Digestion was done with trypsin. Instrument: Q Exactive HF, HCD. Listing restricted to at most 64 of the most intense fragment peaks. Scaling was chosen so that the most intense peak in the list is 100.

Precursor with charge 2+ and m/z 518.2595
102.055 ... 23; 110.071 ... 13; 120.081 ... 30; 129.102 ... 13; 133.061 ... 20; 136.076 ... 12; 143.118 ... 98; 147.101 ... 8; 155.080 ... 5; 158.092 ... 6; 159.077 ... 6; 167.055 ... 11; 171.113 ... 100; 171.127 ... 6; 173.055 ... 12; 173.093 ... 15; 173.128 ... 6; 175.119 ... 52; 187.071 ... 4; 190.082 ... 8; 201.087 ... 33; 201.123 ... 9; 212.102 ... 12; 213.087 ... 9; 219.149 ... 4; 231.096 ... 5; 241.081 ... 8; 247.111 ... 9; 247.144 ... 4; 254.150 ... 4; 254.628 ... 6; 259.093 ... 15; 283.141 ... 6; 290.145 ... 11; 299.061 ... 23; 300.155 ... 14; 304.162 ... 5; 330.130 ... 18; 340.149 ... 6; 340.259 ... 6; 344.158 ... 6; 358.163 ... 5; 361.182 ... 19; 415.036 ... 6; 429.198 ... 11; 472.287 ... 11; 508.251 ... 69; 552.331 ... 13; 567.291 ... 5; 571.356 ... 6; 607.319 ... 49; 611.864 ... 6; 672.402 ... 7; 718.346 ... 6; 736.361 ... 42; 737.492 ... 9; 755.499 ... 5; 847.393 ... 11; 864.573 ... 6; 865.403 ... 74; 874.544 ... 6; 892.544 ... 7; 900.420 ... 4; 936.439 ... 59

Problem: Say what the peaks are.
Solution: 175.119 y1; 290.145 y2; 361.182 y3; 508.251 y4; 254.628 y4 2+; 607.319 y5; 304.162 y5 2+; 736.361 y6; 865.403 y7; 936.439 y8; 171.113 b2; 300.155 b3; 429.198 b4; 158.092 y1-NH3; 344.158 y3-NH3; 718.346 y6-H2O; 847.393 y7-H2O; 143.118 a2; 159.077 AD-CO internal; 173.093 AE-CO internal; 187.071 AD internal; 201.087 AE internal; 219.149 VF-CO internal; 231.096 EE-CO internal; 241.081 EE-H2O internal; 247.144 VF internal; 259.093 EE internal; 330.130 AEE internal; 340.149 EEV-H2O internal; 358.163 EEV internal; 102.055 E immonium; 120.081 F immonium

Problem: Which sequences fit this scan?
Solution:
1) VAEEVFADR (99%)

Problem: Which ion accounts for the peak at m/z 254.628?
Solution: The peak at m/z 254.628 is assigned to y4 2+, which represents the last 4 residues (FADR), charge 2+.